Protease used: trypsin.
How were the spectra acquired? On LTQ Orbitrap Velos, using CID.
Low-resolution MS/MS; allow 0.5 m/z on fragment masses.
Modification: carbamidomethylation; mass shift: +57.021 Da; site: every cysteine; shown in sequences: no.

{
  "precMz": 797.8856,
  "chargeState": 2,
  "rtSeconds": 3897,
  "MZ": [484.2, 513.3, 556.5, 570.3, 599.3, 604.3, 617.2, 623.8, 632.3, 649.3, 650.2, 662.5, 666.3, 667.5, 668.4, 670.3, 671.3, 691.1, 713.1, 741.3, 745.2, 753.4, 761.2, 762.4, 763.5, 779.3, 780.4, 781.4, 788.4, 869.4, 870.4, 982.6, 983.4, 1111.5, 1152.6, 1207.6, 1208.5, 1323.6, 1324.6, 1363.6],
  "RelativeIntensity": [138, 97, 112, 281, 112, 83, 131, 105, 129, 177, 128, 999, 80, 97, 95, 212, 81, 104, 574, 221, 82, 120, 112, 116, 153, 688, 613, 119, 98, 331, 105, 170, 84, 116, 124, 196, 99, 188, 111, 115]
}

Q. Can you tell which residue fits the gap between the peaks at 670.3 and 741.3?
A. The match is alanine (A): gap 71.0, residue mass 71.0.

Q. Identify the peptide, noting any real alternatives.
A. AVTPDELGAAWHDGR
Est. probability: 0.99

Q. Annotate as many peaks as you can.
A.
484.2	y4 or b5
556.5	y10++
662.5	y12++
670.3	y5
671.3	y5 13C
713.1	y13++
741.3	y6
762.4	y14++
869.4	y8
870.4	y8 13C
982.6	y9
983.4	y9 13C
1111.5	y10 or b11
1323.6	y12
1324.6	y12 13C
1363.6	b13

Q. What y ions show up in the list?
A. y5, y6, y8, y9, y10, y12, y13 and y14.